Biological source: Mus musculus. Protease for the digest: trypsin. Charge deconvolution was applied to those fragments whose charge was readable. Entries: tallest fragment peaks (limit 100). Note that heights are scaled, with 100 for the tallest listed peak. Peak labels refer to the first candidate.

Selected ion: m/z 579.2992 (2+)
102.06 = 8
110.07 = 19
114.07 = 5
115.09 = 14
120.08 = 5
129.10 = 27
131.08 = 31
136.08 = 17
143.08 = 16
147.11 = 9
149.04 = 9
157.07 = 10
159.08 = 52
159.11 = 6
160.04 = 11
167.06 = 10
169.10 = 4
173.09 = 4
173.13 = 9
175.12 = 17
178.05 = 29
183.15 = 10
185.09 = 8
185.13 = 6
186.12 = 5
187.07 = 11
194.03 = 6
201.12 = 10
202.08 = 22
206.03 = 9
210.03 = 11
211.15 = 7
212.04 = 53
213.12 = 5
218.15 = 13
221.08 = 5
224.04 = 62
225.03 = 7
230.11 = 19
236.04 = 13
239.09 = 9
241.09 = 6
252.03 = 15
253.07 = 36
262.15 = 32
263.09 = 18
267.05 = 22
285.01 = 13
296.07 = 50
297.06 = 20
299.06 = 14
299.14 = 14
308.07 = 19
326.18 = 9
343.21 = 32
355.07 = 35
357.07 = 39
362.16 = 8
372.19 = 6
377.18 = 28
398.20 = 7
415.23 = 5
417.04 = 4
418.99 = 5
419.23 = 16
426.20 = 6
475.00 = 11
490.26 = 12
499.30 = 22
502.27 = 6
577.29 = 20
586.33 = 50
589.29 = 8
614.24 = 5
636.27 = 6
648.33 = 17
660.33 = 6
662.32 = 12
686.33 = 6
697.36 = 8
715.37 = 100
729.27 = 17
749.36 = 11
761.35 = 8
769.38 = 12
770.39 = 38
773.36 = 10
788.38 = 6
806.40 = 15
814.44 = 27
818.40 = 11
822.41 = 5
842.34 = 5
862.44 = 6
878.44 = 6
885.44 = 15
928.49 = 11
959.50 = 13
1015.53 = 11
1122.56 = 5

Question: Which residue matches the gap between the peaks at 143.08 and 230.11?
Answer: They sit 87.03 apart, and that matches serine (S) (residue mass 87.03).

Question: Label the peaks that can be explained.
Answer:
715.37  y7
586.33  y6
343.21  y3
814.44  y8
499.30  y5
230.11  b3
175.12  y1
143.08  b2
115.09  a2
1015.53  y10
928.49  y9
326.18  y3-NH3
697.36  y7-H2O
102.06  immonium E
426.20  b5-NH3
372.19  int ASNV

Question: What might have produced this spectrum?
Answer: {"AASNVESGVPAR": 0.99}